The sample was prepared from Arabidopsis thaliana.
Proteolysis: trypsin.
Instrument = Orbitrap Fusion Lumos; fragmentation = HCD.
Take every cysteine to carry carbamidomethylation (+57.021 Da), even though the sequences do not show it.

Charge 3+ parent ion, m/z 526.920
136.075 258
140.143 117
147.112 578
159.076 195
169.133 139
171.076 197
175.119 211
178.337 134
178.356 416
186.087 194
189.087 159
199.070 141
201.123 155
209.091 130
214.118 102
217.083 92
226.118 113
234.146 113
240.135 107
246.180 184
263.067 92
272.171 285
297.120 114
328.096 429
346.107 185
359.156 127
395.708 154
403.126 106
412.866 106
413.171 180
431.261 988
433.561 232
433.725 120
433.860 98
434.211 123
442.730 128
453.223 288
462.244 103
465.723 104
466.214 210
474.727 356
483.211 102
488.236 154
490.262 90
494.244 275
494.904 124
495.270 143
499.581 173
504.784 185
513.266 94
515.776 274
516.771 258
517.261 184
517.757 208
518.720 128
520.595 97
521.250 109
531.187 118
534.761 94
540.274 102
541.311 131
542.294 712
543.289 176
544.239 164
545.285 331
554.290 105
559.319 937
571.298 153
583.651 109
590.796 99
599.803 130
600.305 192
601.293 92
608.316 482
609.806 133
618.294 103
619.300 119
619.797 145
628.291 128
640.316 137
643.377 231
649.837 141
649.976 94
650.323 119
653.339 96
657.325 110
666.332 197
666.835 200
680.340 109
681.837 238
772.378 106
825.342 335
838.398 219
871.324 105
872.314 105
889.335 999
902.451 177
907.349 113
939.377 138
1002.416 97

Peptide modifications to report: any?
Yes - oxidation on M3.

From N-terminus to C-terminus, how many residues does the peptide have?
14 residues.

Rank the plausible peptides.
* ESM[Oxidation]GQKDDIQGQVK - 0.99

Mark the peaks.
m/z 889.335: b8-H2O
m/z 431.261: y4
m/z 559.319: y5
m/z 542.294: y5-NH3
m/z 147.112: y1
m/z 608.316: y11^2
m/z 515.776: y9^2
m/z 681.837: y12^2
m/z 600.305: y11-NH3^2 13C
m/z 346.107: b3-H2O
m/z 246.180: y2
m/z 902.451: y8
m/z 189.087: a2
m/z 571.298: y10-NH3^2
m/z 649.837: y12-CH4SO^2
m/z 199.070: b2-H2O
m/z 599.803: y11-NH3^2
m/z 442.730: y8-H2O^2
m/z 359.156: internal KDD
m/z 531.187: b5-H2O
m/z 907.349: b8
m/z 521.250: precursor-NH3^3
m/z 403.126: b4-H2O
m/z 1002.416: b9-H2O
m/z 217.083: b2